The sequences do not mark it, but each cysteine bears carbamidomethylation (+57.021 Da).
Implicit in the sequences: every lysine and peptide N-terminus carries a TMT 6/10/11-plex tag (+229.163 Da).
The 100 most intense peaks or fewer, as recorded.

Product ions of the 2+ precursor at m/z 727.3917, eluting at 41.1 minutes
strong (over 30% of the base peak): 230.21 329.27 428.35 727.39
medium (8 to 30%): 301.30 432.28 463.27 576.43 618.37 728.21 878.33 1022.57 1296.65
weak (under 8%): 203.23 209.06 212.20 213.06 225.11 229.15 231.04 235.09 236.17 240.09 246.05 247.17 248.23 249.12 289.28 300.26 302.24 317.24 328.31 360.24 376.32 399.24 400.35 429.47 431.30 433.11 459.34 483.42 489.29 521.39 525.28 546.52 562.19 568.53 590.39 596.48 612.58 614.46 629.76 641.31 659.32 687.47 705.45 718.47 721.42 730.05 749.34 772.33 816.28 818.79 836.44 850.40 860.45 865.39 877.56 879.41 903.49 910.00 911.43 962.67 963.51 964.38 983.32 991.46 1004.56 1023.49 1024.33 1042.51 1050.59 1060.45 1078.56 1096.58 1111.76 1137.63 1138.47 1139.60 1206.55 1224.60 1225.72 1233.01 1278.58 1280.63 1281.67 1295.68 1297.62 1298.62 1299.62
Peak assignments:
289.28  a1
317.24  b1
376.32  y1
432.28  b2
433.11  b2+i
463.27  y2
576.43  y3
590.39  a3
618.37  b3
687.47  y4-H2O
705.45  y4
718.47  precursor-H2O^2
721.42  a4
749.34  b4
836.44  y5
850.40  a5
878.33  b5
879.41  b5+i
963.51  a6
991.46  b6
1022.57  y6
1023.49  y6+i
1050.59  a7
1060.45  b7-H2O
1078.56  b7
1137.63  y7
1138.47  y7+i
Candidates:
1) SDWMELSK | 99%
PTMs: only the fixed ones | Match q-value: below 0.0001 | Protein match: Dihydropyrimidine dehydrogenase [NADP(+)] (Dpyd, Q8CHR6) | Organism: Mus musculus

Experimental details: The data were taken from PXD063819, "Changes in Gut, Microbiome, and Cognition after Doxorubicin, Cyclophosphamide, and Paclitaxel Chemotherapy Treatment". The sample material stems from Mus musculus. The sample was digested using trypsin. Instrument = Orbitrap Eclipse. Fragment masses are of low resolution, good to about 0.5 m/z.